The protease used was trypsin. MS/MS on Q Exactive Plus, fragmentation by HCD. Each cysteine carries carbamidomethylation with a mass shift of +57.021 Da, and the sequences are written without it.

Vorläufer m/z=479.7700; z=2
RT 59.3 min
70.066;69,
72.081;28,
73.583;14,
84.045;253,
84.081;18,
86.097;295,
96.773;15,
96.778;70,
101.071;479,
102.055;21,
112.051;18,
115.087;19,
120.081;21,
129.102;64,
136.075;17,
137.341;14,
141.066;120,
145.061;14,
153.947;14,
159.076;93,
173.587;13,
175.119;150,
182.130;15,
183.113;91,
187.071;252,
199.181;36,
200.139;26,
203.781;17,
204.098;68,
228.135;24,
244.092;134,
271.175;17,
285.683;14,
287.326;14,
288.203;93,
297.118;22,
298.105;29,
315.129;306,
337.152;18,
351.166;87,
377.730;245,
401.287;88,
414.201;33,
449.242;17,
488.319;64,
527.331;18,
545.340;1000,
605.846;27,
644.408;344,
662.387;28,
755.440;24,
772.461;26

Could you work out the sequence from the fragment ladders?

Taking the precursor at m/z 479.7700 with its charge of 2+, we get a neutral mass of 957.525 Da.

y ladder as read from the C-terminus, with water plus a proton (19.018) as the base:
y1 175.119: +156.101 = R
y2 288.203: +113.084 = L/I
y3 401.287: +113.084 = L/I
y4 488.319: +87.032 = S
y5 545.340: +57.021 = G
y6 644.408: +99.068 = V
y7 772.461: +128.053 = Q
Step from the last y ion to MH+: 186.07 = a gap, perhaps W, or A + D, or E + G

The b series goes from the N-terminus, and its starting value is a proton (1.007):
b? 187.071: +186.064 = a gap, perhaps W, or A + D, or E + G
b? 315.129: +128.058 = Q
b? 414.201: +99.072 = V

Together the steps give <gap 186.064>QVGSLLR, with each open stretch written as its mass. Each L may be isoleucine.

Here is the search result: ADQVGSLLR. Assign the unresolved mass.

186.064 Da is AD, whose residues add up to 186.064.
Whole peptide: calculated 957.524 Da, measured 957.525.

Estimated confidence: 0.99
Labelled peaks: Imm-V 72.081 | Imm-Q-NH3 84.045 | Imm-L/I 86.097 | Imm-Q 101.071 | internal-GS 145.061 | a2 159.076 | y1 175.119 | b2 187.071 | internal-QV-CO 200.139 | internal-QV 228.135 | internal-DQ 244.092 | y2-NH3 271.175 | y2 288.203 | b3-H2O 297.118 | b3-NH3 298.105 | b3 315.129 | y7-H2O^2 377.730 | y3 401.287 | b4 414.201 | y4 488.319 | y5-H2O 527.331 | y5 545.340 | y6 644.408 | y7-NH3 755.440 | y7 772.461